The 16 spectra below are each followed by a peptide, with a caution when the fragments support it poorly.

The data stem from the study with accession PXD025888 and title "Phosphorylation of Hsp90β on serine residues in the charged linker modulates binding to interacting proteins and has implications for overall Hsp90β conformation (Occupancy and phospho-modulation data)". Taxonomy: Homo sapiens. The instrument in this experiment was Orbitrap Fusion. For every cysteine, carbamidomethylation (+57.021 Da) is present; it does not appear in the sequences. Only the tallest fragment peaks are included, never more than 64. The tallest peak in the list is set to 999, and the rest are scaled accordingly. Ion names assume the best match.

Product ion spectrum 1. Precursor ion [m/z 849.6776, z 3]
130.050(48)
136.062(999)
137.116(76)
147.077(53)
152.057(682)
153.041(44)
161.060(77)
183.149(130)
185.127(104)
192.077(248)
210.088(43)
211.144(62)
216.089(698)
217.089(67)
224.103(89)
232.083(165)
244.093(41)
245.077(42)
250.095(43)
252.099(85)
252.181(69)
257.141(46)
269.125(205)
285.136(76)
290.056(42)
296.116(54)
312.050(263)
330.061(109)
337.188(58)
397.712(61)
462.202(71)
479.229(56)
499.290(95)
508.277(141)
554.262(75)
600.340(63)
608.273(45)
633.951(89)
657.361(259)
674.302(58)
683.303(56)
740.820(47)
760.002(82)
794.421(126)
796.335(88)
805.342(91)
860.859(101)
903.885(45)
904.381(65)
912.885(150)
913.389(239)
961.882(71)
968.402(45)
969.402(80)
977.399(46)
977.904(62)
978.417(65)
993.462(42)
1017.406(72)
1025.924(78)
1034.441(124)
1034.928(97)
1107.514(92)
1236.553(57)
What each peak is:
185.127 → y1 +R[+10.0083]
499.290 → y4 +SLN
600.340 → y5 +T
657.361 → y6 +G
794.421 → y7 +H
397.712 → y7++
961.882 → y16++
269.125 → b3 +NGP
1107.514 → y10-H3PO4
554.262 → y10-H3PO4++
1236.553 → y11-H3PO4
683.303 → y12-H3PO4++
740.820 → y13-H3PO4++
805.342 → y14-H3PO4++
912.885 → y16-H3PO4++
977.399 → y17-H3PO4++
1017.406 → y17-H2O++
1034.441 → y18-H3PO4++
252.099 → b3-NH3
479.229 → b5-NH3
608.273 → b6-NH3
913.389 → y16-H3PO4++ isotope
977.904 → y17-H3PO4++ isotope
978.417 → y17-H3PO4++ 2nd isotope
1034.928 → y18-H3PO4++ isotope
Best hit: NGPLNESQEDEEDS[+79.9663]EHGTSLNR[+10.0083]
Probability correct: 0.99
Elemental formula: C90[13C]6H150N27[15N]4O48P
Protein's organism: Homo sapiens
Observed mass: 2546.011 Da

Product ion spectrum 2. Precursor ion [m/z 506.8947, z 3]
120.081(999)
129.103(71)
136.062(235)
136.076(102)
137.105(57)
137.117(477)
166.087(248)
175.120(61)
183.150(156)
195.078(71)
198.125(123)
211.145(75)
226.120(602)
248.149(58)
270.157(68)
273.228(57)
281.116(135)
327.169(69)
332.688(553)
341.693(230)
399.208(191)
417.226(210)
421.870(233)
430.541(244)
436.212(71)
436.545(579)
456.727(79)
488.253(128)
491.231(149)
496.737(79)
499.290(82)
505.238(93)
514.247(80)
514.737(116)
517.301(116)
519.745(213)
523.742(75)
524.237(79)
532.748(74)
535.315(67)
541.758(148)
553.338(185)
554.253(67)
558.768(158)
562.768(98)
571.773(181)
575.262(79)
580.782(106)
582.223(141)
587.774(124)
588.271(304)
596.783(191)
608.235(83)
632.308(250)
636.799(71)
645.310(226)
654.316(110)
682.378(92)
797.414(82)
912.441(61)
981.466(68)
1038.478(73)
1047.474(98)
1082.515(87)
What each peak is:
166.087 → y1 +F
281.116 → y2 +D
417.226 → y3 +K[+8.0142]
553.338 → y4 +K[+8.0142]
682.378 → y5 +E
341.693 → y5++
797.414 → y6 +D
399.208 → y6++
912.441 → y7 +D
456.727 → y7++
211.145 → b2 +LP
535.315 → y4-H2O
332.688 → y5-H2O++
981.466 → y8-H3PO4
491.231 → y8-H3PO4++
1082.515 → y9-H3PO4
541.758 → y9-H3PO4++
582.223 → y9-NH3++
654.316 → y11-H3PO4++
183.150 → a2
327.169 → PQT internal
517.301 → DEK[+8.0142]K[+8.0142] internal
120.081 → Imm-F
Best hit: LPQTS[+79.9663]DDEK[+8.0142]K[+8.0142]DF
Probability correct: 0.95
Elemental formula: C49[13C]12H96N11[15N]4O27P
Protein's organism: Homo sapiens
Observed mass: 1517.662 Da

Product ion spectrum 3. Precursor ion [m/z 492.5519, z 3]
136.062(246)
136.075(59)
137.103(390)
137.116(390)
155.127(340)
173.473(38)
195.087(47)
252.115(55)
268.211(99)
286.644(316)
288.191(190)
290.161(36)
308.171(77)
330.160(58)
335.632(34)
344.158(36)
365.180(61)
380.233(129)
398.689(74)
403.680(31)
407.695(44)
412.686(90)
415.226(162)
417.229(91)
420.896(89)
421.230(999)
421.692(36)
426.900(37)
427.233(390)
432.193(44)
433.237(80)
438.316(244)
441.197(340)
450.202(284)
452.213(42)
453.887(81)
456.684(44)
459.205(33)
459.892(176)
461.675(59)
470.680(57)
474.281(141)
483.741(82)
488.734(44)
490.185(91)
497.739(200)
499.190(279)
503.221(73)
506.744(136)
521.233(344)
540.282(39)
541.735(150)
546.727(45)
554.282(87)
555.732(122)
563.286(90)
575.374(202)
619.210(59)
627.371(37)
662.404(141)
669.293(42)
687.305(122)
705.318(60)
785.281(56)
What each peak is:
155.127 → y1 +K[+8.0142]
268.211 → y2 +L
438.316 → y4 +GL
575.374 → y5 +H
288.191 → y5++
662.404 → y6 +S
380.233 → y7++ +P
137.116 → y1-H2O
365.180 → b3-H3PO4
452.213 → b4-H3PO4
619.210 → b5-H3PO4
470.680 → b8-H3PO4++
499.190 → b9-H3PO4++
555.732 → b10-H3PO4++
459.892 → precursor-H3PO4+++
308.171 → HGL internal
Best hit: S[+79.9663]R[+10.0083]ESS[+79.9663]PSHGLLK[+8.0142]
Probability correct: 0.80
Other contenders: SR[+10.0083]ES[+79.9663]S[+79.9663]PSHGLLK[+8.0142] (confidence 0.15)
Protein's organism: Homo sapiens
Observed mass: 1474.634 Da

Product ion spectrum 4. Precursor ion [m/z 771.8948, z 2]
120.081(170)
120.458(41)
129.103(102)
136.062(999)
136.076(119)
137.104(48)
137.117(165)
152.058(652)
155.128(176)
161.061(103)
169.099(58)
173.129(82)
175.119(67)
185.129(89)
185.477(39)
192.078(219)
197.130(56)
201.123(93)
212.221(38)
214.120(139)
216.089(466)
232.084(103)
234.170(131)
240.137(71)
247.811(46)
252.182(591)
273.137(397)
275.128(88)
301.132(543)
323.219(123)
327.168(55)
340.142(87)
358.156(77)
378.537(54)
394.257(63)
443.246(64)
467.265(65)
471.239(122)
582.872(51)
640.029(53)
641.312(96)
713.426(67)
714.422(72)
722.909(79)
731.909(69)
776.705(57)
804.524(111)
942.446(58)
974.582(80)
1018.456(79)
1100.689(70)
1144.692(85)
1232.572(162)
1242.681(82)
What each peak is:
155.128 → y1 +K[+8.0142]
252.182 → y2 +P
323.219 → y3 +A
394.257 → y4 +A
804.524 → y8
1242.681 → y12
301.132 → b2 +HY
358.156 → b3 +G
471.239 → b4 +I
137.117 → y1-H2O
234.170 → y2-H2O
974.582 → y10-H3PO4
1144.692 → y12-H3PO4
340.142 → b3-H2O
641.312 → b6-H3PO4
1018.456 → b9-H2O
273.137 → a2
443.246 → a4
722.909 → precursor-H3PO4++
240.137 → AAP internal
136.076 → Imm-Y
Best hit: HYGITS[+79.9663]PISLAAPK[+8.0142]
Probability correct: 0.80
Other contenders: HYGIT[+79.9663]SPISLAAPK[+8.0142] (confidence 0.20)
Protein's organism: Homo sapiens
Observed mass: 1541.775 Da

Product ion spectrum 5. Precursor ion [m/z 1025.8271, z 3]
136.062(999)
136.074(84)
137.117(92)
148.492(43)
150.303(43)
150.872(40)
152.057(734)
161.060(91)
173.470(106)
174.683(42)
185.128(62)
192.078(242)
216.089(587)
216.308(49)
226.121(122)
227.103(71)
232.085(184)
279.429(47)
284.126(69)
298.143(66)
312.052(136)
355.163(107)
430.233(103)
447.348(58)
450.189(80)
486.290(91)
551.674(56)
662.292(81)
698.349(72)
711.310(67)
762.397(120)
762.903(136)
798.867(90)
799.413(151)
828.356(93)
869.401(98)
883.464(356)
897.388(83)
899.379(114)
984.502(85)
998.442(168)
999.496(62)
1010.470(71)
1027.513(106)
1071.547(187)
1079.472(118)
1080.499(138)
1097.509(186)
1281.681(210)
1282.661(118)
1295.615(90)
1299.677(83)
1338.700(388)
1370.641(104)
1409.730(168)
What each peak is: none
Best hit: no reliable match
Observed mass: 3074.459 Da

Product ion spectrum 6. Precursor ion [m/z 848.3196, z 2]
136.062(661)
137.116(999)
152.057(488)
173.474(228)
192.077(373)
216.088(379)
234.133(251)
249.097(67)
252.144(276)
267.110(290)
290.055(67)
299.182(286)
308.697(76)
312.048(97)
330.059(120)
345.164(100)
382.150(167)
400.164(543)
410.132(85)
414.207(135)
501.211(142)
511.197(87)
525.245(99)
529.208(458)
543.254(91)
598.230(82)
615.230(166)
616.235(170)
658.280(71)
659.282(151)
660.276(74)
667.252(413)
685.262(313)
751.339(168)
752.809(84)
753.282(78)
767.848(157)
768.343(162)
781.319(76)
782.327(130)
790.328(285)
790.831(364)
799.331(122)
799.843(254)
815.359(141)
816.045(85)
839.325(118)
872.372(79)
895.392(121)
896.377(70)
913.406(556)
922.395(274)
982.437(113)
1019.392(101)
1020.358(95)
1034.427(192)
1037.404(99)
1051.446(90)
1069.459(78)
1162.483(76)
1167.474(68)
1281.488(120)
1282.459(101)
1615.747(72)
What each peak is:
299.182 → y3 +K[+8.0142]SG
414.207 → y4 +D
543.254 → y5 +E
658.280 → y6 +D
913.406 → y9 +PGT
400.164 → b3 +FDH
529.208 → b4 +E
616.235 → b5 +S
525.245 → y5-H2O
895.392 → y9-H2O
896.377 → y9-NH3
982.437 → y10-H3PO4
1069.459 → y11-H3PO4
382.150 → b3-H2O
511.197 → b4-H2O
598.230 → b5-H2O
685.262 → b6-H3PO4
1020.358 → b9-H2O
501.211 → a4
799.331 → precursor-H3PO4++
839.325 → precursor-H2O++
615.230 → PGTDED internal
Best hit: FDHESS[+79.9663]PGTDEDK[+8.0142]SG
Probability correct: 0.98
Elemental formula: C59[13C]6H95N16[15N]2O33P
Protein's organism: Homo sapiens
Observed mass: 1694.625 Da

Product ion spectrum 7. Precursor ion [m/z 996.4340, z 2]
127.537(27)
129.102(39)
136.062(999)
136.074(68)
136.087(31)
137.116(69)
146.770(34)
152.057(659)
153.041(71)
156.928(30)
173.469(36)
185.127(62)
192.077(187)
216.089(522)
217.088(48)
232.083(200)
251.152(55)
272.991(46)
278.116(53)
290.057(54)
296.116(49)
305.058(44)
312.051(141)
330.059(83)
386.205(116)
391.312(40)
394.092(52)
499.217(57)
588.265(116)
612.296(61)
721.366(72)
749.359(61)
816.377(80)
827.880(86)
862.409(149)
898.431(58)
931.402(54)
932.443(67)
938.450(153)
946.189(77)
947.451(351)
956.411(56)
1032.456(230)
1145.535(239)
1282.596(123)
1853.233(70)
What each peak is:
185.127 → y1 +R[+10.0083]
386.205 → y3 +SN
588.265 → y5 +SD
816.377 → y7 +ID
931.402 → y8 +D
1032.456 → y9 +T
1145.535 → y10 +L
1282.596 → y11 +H
827.880 → y15++
499.217 → b6-H3PO4
612.296 → b7-H3PO4
749.359 → b8-H3PO4
947.451 → precursor-H3PO4++
Best hit: VAS[+79.9663]GSDLHLTDIDSDSNR[+10.0083]
Probability correct: 0.85
Other contenders: VASGS[+79.9663]DLHLTDIDSDSNR[+10.0083] (confidence 0.15)
Elemental formula: C70[13C]6H125N20[15N]4O36P
Protein's organism: Homo sapiens
Observed mass: 1990.853 Da

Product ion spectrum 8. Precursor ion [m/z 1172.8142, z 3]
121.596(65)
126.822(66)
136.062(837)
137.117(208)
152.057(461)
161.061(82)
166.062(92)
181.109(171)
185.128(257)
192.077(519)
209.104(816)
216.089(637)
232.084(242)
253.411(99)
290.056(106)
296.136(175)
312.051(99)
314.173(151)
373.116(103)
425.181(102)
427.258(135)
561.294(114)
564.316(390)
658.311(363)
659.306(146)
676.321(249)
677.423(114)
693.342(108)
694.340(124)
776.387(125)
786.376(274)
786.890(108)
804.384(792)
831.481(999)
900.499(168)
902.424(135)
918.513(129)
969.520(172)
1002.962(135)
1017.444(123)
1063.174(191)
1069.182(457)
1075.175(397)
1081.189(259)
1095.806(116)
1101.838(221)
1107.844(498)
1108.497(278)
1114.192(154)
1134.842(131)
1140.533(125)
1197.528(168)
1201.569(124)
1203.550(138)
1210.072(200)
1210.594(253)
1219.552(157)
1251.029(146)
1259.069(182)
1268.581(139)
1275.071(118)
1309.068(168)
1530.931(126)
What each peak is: none
Best hit: unassigned
Observed mass: 3515.421 Da

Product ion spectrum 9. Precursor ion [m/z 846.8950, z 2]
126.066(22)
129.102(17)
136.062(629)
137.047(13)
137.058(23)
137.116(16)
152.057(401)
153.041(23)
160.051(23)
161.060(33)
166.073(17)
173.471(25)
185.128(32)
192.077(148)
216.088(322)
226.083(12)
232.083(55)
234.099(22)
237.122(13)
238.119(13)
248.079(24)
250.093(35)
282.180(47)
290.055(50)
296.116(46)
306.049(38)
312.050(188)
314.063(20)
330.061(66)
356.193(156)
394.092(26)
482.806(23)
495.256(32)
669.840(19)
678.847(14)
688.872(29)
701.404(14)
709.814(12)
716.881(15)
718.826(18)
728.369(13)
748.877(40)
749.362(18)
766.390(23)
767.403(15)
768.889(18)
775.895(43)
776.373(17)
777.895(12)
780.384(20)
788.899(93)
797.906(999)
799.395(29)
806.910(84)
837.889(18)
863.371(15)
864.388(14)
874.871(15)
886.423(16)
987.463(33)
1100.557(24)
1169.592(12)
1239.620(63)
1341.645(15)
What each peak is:
185.128 → y1 +R[+10.0083]
356.193 → y3 +GN
728.369 → y7
799.395 → y8 +A
886.423 → y9 +S
987.463 → y10 +T
1100.557 → y11 +L
1169.592 → y12-H3PO4
1341.645 → y14-H3PO4
237.122 → b2-NH3
495.256 → b5-H3PO4
1239.620 → b13-H3PO4
797.906 → precursor-H3PO4++
837.889 → precursor-H2O++
Best hit: SR[+10.0083]TAS[+79.9663]LTSAASVDGNR[+10.0083]
Probability correct: 0.85
Other contenders: SR[+10.0083]T[+79.9663]ASLTSAASVDGNR[+10.0083] (confidence 0.05); S[+79.9663]R[+10.0083]TASLTSAASVDGNR[+10.0083] (confidence 0.05)
Elemental formula: C50[13C]12H110N15[15N]8O29P
Protein's organism: Homo sapiens
Observed mass: 1691.775 Da

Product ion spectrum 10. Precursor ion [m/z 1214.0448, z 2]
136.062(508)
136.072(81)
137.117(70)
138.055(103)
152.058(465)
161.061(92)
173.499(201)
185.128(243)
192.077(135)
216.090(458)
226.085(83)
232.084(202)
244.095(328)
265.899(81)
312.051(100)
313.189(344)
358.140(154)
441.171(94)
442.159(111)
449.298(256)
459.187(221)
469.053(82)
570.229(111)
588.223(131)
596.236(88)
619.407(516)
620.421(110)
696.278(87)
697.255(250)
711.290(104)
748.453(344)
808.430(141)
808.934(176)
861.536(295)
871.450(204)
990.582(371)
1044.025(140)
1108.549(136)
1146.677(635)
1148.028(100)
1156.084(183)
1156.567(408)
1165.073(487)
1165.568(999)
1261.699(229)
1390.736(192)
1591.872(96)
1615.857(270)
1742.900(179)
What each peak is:
185.128 → y1 +R[+10.0083]
313.189 → y2 +Q
449.298 → y3 +K[+8.0142]
619.407 → y5 +GL
748.453 → y6 +E
861.536 → y7 +L
990.582 → y8 +E
1146.677 → y10 +GV
1261.699 → y11 +D
1390.736 → y12 +E
1615.857 → y14 +PQ
808.430 → y14++
244.095 → b2 +NE
358.140 → b3 +N
459.187 → b4 +T
871.450 → y16-H3PO4++
1148.028 → y20-H2O++
226.085 → b2-H2O
441.171 → b4-H2O
442.159 → b4-NH3
1165.073 → precursor-H3PO4++
620.421 → y5 isotope
808.934 → y14++ isotope
1165.568 → precursor-H3PO4++ isotope
Best hit: NENTEGS[+79.9663]PQEDGVELEGLK[+8.0142]QR[+10.0083]
Probability correct: 0.99
Elemental formula: C82[13C]12H154N23[15N]6O43P
Protein's organism: Homo sapiens
Observed mass: 2426.075 Da

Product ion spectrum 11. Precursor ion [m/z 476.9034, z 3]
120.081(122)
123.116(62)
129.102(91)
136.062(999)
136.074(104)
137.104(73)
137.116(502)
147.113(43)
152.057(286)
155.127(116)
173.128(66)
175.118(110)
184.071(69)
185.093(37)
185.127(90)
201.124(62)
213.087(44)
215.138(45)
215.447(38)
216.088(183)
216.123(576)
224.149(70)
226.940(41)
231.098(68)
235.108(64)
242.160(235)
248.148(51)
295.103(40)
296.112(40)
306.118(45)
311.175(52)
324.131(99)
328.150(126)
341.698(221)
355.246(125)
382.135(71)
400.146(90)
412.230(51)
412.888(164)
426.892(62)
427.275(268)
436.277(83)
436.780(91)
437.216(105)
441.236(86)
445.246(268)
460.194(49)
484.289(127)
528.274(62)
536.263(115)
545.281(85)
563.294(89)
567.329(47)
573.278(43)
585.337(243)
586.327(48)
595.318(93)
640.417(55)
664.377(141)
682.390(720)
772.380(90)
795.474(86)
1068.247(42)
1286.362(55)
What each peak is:
155.127 → y1 +K[+8.0142]
242.160 → y2 +S
355.246 → y3 +L
484.289 → y4 +E
585.337 → y5 +T
682.390 → y6 +P
341.698 → y6++
795.474 → y7 +L
137.116 → y1-H2O
224.149 → y2-H2O
567.329 → y5-H2O
664.377 → y6-H2O
184.071 → b2-H3PO4
400.146 → b4-H3PO4
536.263 → b5-H3PO4
328.150 → PTE internal
441.236 → LPTE internal
528.274 → PTELS internal
Best hit: NS[+79.9663]SEK[+8.0142]LPTELSK[+8.0142]
Probability correct: 0.75
Other contenders: NSS[+79.9663]EK[+8.0142]LPTELSK[+8.0142] (confidence 0.25)
Protein's organism: Homo sapiens
Observed mass: 1427.688 Da

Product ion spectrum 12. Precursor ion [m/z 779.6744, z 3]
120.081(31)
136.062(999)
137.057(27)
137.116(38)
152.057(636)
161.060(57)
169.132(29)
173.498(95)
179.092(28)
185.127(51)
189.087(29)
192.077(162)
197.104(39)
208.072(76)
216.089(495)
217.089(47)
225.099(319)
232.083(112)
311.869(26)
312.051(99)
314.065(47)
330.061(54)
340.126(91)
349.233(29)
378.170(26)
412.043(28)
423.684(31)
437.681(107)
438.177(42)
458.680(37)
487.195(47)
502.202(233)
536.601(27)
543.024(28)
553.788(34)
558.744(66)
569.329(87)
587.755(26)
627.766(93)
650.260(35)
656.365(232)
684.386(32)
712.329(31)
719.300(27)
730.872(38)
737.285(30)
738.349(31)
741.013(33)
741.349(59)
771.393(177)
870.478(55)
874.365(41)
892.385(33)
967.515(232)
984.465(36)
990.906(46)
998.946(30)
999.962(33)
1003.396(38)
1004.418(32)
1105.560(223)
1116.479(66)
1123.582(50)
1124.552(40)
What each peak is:
185.127 → y1 +R[+10.0083]
569.329 → y5
656.365 → y6 +S
771.393 → y7 +D
967.515 → y9 +PV
225.099 → b2 +SH
340.126 → b3 +D
487.195 → b4 +F
650.260 → b5 +Y
737.285 → b6 +S
874.365 → b7 +H
437.681 → b7++
1003.396 → b8 +E
502.202 → b8++
1116.479 → b9 +L
558.744 → b9++
1123.582 → y11-H3PO4
197.104 → a2
120.081 → Imm-F
438.177 → b7++ isotope
Best hit: SHDFYSHELSS[+79.9663]PVDSPSSLR[+10.0083]
Probability correct: 0.85
Other contenders: SHDFYSHELS[+79.9663]SPVDSPSSLR[+10.0083] (confidence 0.10)
Elemental formula: C91[13C]6H144N23[15N]4O38P
Protein's organism: Homo sapiens
Observed mass: 2336.001 Da

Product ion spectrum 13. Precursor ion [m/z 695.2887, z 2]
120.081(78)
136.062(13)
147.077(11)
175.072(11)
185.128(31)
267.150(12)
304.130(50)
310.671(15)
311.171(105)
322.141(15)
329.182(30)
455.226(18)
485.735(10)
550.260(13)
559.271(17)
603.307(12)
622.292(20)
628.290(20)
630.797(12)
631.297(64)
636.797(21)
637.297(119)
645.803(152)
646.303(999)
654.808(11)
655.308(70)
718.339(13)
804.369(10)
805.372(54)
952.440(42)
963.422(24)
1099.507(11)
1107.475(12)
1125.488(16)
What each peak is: none
Best hit: none found
Observed mass: 1388.563 Da

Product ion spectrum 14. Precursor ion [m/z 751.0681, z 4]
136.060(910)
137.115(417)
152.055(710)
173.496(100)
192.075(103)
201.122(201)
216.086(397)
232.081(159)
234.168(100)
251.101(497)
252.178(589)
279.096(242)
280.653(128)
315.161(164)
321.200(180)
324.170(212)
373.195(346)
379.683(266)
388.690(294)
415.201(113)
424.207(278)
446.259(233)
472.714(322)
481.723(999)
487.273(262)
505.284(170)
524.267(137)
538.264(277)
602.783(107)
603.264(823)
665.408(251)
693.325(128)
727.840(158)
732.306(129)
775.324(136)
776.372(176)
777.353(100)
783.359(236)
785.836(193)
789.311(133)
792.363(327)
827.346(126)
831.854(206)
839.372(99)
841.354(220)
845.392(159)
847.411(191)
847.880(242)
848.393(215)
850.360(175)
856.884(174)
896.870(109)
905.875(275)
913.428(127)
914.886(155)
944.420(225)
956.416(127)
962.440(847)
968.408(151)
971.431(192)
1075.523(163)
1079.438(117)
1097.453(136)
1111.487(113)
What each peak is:
252.178 → y2 +PK[+8.0142]
603.264 → y5 +PSS[+79.9663]
732.306 → y6 +E
845.392 → y7 +L
1111.487 → y9 +HE
446.259 → b4
280.653 → b5++ +N
324.170 → b6++ +S
776.372 → b7 +E
388.690 → b7++
847.411 → b8 +A
424.207 → b8++
962.440 → b9 +D
481.723 → b9++
1075.523 → b10 +L
538.264 → b10++
602.783 → b11++ +E
137.115 → y1-H2O
234.168 → y2-H2O
321.200 → y3-H3PO4
505.284 → y5-H3PO4
956.416 → y8-H2O
785.836 → y13-H3PO4++
850.360 → y14-H3PO4++
914.886 → y15-H3PO4++
315.161 → b6-H2O++
379.683 → b7-H2O++
415.201 → b8-H2O++
944.420 → b9-H2O
472.714 → b9-H2O++
Best hit: K[+8.0142]TAHNSEADLEES[+79.9663]FNEHELEPSS[+79.9663]PK[+8.0142]
Probability correct: 0.95
Elemental formula: C107[13C]12H183N29[15N]4O53P2
Protein's organism: Homo sapiens
Observed mass: 3000.243 Da

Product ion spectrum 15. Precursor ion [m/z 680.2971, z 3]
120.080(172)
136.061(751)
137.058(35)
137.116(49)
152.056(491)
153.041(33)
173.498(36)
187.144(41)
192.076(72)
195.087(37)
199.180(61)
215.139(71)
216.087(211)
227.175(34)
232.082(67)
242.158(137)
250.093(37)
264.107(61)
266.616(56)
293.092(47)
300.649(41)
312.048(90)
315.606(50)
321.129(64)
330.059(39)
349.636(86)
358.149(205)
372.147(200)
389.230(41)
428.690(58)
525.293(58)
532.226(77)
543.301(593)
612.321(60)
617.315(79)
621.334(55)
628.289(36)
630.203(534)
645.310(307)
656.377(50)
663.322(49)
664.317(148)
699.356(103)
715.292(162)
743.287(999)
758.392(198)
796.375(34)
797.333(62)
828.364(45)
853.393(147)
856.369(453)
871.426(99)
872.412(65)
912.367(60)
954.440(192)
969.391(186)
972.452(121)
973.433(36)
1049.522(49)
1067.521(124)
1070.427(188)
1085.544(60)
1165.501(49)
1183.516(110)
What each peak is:
242.158 → y2 +SK[+8.0142]
389.230 → y3 +F
543.301 → y5 +PG
797.333 → y7 +SS[+79.9663]
912.367 → y8 +D
969.391 → y9 +G
1070.427 → y10 +T
1183.516 → y11 +L
195.087 → b2 +HG
630.203 → b6
315.606 → b6++
743.287 → b7 +I
372.147 → b7++
856.369 → b8 +I
428.690 → b8++
137.116 → y1-H2O
525.293 → y5-H2O
612.321 → y6-H3PO4
699.356 → y7-H3PO4
972.452 → y10-H3PO4
1085.544 → y11-H3PO4
1165.501 → y11-H2O
264.107 → b3-H3PO4
321.129 → b4-H3PO4
532.226 → b6-H3PO4
266.616 → b6-H3PO4++
645.310 → b7-H3PO4
758.392 → b8-H3PO4
715.292 → a7
187.144 → LT-CO internal
199.180 → II-CO internal
215.139 → LT internal
227.175 → II internal
120.080 → Imm-F
Best hit: HGS[+79.9663]GPNIILTGDSS[+79.9663]PGFSK[+8.0142]
Probability correct: 0.90
Other contenders: HGS[+79.9663]GPNIILTGDS[+79.9663]SPGFSK[+8.0142] (confidence 0.05)
Elemental formula: C75[13C]6H129N21[15N]2O34P2
Protein's organism: Homo sapiens
Observed mass: 2037.869 Da

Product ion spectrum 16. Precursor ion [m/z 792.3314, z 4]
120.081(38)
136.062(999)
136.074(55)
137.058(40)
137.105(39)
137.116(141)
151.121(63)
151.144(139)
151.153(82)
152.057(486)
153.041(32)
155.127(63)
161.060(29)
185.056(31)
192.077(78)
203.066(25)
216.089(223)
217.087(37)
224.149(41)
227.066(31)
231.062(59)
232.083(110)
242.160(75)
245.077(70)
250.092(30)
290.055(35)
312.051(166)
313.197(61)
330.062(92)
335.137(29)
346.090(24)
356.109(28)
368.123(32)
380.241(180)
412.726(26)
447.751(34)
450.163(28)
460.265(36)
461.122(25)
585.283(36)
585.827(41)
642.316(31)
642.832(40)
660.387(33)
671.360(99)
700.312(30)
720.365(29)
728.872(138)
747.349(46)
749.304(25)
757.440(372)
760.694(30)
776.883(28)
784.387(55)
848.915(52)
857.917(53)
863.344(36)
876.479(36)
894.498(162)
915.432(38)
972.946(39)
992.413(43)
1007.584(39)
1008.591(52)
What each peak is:
155.127 → y1 +K[+8.0142]
242.160 → y2 +S
313.197 → y3 +A
460.265 → y4 +F
660.387 → y6 +SL
757.440 → y7 +P
894.498 → y8 +H
447.751 → y8++
1007.584 → y9 +L
585.827 → y10++ +Y
671.360 → y12++ +GN
728.872 → y13++ +D
857.917 → y15++ +EE
915.432 → y16++ +D
972.946 → y17++ +D
224.149 → b2 +K[+8.0142]S
380.241 → b4 +GV
749.304 → b7 +S[+79.9663]SD
863.344 → b8 +N
137.116 → y1-H2O
876.479 → y8-H2O
720.365 → y13-NH3++
784.387 → y14-H2O++
848.915 → y15-H2O++
335.137 → GNY internal
346.090 → DDD internal
450.163 → DGNY internal
461.122 → DDDD internal
120.081 → Imm-F
136.074 → Imm-Y
Best hit: K[+8.0142]SGVS[+79.9663]SDNEDDDDEEDGNYLHPSLFASK[+8.0142]
Probability correct: 0.50
Other contenders: K[+8.0142]SGVSS[+79.9663]DNEDDDDEEDGNYLHPSLFASK[+8.0142] (confidence 0.45); K[+8.0142]S[+79.9663]GVSSDNEDDDDEEDGNYLHPSLFASK[+8.0142] (confidence 0.05)
Protein's organism: Homo sapiens
Observed mass: 3165.296 Da